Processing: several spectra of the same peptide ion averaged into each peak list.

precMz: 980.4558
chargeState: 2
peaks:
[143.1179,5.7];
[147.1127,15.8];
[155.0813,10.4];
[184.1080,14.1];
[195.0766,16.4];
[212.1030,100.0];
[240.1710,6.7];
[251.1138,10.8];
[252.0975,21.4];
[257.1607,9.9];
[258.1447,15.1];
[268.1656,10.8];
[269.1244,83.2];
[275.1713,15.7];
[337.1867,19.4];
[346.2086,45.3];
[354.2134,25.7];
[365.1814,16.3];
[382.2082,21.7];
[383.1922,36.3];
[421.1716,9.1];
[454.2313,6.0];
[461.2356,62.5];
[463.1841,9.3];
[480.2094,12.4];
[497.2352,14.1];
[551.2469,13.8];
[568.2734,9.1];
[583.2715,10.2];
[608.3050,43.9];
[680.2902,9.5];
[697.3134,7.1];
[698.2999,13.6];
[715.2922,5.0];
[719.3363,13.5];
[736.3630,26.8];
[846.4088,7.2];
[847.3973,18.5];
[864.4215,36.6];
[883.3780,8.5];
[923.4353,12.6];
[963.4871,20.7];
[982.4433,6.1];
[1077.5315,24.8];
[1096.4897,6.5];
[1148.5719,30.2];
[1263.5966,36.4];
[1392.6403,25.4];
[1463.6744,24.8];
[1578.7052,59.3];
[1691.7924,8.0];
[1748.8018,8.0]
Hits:
1) NPGIDAEDANVQQFN(+0.98)AQK [0.99]
PTMs: deamidation on N15; Calculated monoisotopic mass: 1958.8970 Da; Intensity explained: 93%; Bonds covered: 17 of 17; From protein: Acidic protein MsyB (msyB, P25738); Location: 22-39
Peak identities: 147.1127: y1; 155.0813: internal PG; 184.1080: a2; 195.0766: b2-17; 212.1030: b2; 251.1138: b3-18; 252.0975: b3-17; 257.1607: y2-18; 258.1447: y2-17; 268.1656: internal PGI; 269.1244: b3; 275.1713: y2; 346.2086: y3; 354.2134: a4; 365.1814: b4-17; 382.2082: b4; 383.1922: internal PGID; 454.2313: internal PGIDA; 461.2356: y4; 480.2094: b5-17; 497.2352: b5; 551.2469: b6-17; 568.2734: b6; 583.2715: internal PGIDAE; 608.3050: y5; 680.2902: b7-17; 697.3134: b7; 719.3363: y6-17; 736.3630: y6; 847.3973: y7-17; 864.4215: y7; 883.3780: b9; 923.4353: y17^2; 963.4871: y8; 1077.5315: y9; 1096.4897: b11; 1148.5719: y10; 1263.5966: y11; 1392.6403: y12; 1463.6744: y13; 1578.7052: y14; 1691.7924: y15; 1748.8018: y16

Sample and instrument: Species of origin: Escherichia coli. Fragmentation used: HCD.